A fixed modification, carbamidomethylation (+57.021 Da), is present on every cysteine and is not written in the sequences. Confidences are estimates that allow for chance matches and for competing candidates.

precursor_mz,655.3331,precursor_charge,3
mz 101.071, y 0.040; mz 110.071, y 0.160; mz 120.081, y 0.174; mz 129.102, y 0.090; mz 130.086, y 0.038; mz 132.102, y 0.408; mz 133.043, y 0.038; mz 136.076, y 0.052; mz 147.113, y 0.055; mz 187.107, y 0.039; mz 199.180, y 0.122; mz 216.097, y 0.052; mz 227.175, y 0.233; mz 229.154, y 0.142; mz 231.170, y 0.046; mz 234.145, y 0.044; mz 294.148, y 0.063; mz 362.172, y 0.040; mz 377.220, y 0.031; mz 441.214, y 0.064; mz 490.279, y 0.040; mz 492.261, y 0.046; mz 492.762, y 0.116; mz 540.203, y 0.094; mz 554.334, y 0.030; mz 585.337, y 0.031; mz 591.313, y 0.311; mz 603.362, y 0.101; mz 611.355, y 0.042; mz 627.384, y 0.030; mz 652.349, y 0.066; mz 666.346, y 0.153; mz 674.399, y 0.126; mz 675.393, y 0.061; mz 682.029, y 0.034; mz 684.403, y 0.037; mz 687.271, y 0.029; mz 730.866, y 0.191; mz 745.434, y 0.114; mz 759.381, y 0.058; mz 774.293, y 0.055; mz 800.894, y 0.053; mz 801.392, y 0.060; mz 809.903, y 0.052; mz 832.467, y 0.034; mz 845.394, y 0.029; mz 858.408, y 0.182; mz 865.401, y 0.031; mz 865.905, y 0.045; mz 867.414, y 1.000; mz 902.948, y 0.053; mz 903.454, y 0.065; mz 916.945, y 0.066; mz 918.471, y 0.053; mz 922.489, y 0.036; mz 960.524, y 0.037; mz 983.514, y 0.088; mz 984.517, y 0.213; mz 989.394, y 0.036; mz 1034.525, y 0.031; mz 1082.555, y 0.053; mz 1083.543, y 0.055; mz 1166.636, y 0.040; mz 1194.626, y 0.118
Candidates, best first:
1. RIGYLAASQSFHEGTDVI	confident
Modifications: none
Monoisotopic mass: 1962.9799 Da
Mass error: -1.3 ppm
Bond coverage: 13 of 17
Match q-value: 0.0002
Protein: AP-3 complex subunit delta-1 (AP3D1, O14617)
Protein positions: 92-109
Matched peaks:
867.414,b16++
132.102,y1+
730.866,b13++
858.408,b16-H2O++
120.081,imm. F
110.071,imm. H
666.346,b12++
674.399,b6+
1194.626,b11+
745.434,b7+
603.362,b5+
916.945,b17++
801.392,b15-NH3++
759.381,b14++
800.894,b15-H2O++
809.903,b15++
136.076,imm. Y
216.097,internal SQ
231.170,y2+
1166.636,a11+
101.071,imm. Q
490.279,b4+
960.524,b9+
832.467,b8+

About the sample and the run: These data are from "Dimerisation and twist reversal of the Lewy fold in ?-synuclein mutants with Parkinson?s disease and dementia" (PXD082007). The sample material stems from Homo sapiens. Conditions of this sample: material: brain; extract: sarkosyl-insoluble fraction; method: label-free LC-MS/MS, Q Exactive Plus. Digestion protease: trypsin. Fragmentation: HCD.